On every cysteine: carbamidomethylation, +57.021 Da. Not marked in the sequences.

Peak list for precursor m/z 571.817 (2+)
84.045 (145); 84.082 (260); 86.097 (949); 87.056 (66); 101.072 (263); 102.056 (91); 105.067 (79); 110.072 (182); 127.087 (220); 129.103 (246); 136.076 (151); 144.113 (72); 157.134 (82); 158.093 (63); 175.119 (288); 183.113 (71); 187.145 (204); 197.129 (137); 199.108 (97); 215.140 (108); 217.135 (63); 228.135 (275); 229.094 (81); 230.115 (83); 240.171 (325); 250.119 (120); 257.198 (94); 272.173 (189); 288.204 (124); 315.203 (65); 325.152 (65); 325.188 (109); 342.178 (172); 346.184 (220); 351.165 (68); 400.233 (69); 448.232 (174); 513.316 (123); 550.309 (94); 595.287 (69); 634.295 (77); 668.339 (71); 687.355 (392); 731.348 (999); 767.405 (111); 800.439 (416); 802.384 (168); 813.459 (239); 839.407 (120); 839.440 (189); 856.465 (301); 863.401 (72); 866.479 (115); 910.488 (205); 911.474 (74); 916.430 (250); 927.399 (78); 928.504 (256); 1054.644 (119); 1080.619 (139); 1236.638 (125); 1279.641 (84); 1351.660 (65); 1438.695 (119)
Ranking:
  LTQLNNIGNR	0.99
Chemical formula: C47H83N17O16
Monoisotopic mass: 1141.6204 Da
Bonds covered: 5 of 9
Protein match: Uncharacterized protein (HWQ14_14500, A0A7H8UG22)
Protein's organism: Enterobacter cloacae
Peak labels:
m/z 86.097: Imm-L/I
m/z 800.439: y7
m/z 687.355: y6
m/z 175.119: y1
m/z 101.072: Imm-Q
m/z 928.504: y8
m/z 346.184: y3
m/z 187.145: a2
m/z 342.178: int LNN
m/z 84.045: Imm-Q-NH3
m/z 197.129: b2-H2O
m/z 325.188: b3-H2O
m/z 215.140: b2
m/z 911.474: y8-NH3
m/z 87.056: Imm-N
m/z 315.203: a3
m/z 158.093: y1-NH3

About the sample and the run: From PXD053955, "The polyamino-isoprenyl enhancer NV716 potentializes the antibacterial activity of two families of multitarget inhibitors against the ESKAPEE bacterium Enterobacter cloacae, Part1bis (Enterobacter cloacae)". This one is from Enterobacter cloacae. Digestion protease: trypsin. Data were collected on Q Exactive Plus. Fragment m/z values are singly charged equivalents where a charge could be assigned, and as recorded otherwise.